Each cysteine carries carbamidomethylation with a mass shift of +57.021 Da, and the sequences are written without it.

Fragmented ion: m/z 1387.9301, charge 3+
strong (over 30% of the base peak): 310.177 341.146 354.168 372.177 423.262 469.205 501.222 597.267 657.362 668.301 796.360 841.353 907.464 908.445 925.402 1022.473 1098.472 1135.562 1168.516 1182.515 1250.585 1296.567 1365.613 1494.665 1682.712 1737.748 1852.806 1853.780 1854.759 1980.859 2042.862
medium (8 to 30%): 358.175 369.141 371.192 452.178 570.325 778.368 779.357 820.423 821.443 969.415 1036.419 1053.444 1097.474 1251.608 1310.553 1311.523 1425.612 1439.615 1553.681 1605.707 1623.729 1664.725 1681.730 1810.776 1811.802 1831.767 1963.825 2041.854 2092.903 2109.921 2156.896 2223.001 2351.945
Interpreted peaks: 310.177 -> y2 +YK; 423.262 -> y3 +L; 570.325 -> y4 +F; 657.362 -> y5 +S; 820.423 -> y6 +Y; 907.464 -> y7 +S; 1022.473 -> y8 +D; 1135.562 -> y9 +L; 1250.585 -> y10 +D; 1365.613 -> y11 +D; 1494.665 -> y12 +E; 1737.748 -> y14 +DQ; 1852.806 -> y15 +D; 1980.859 -> y16 +Q; 2223.001 -> y18 +LE; 372.177 -> b3 +EEL; 501.222 -> b4 +E; 841.353 -> b8; 969.415 -> b9 +Q; 1097.474 -> b10 +Q; 1168.516 -> b11 +A; 1296.567 -> b12 +Q; 1425.612 -> b13 +E; 1553.681 -> b14 +Q; 1682.712 -> b15 +E; 1810.776 -> b16 +Q; 1605.707 -> y13-NH3; 1963.825 -> y16-NH3; 354.168 -> b3-H2O; 1664.725 -> b15-H2O; 341.146 -> EPGG internal; 371.192 -> QEL internal; 469.205 -> PGGEQ internal; 597.267 -> PGGEQQ internal
Proposed sequence: EELEPGGEQQAQEQEQELEQDDQEDDLDSYSFLYK
P(correct): 0.99
Mods: none | Matched intensity: 63% | Cleavages seen: 26 of 34 | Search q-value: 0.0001

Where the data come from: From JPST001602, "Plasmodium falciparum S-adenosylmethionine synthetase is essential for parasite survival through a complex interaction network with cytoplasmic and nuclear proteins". Sample conditions: organism: Plasmodium falciparum; strain: NF54; extract: streptavidin pull-down of biotinylated proteins; method: nanoLC-MS/MS Orbitrap Exploris 480 DDA positive mode. Protein cleavage by trypsin. MS/MS fragmentation: HCD.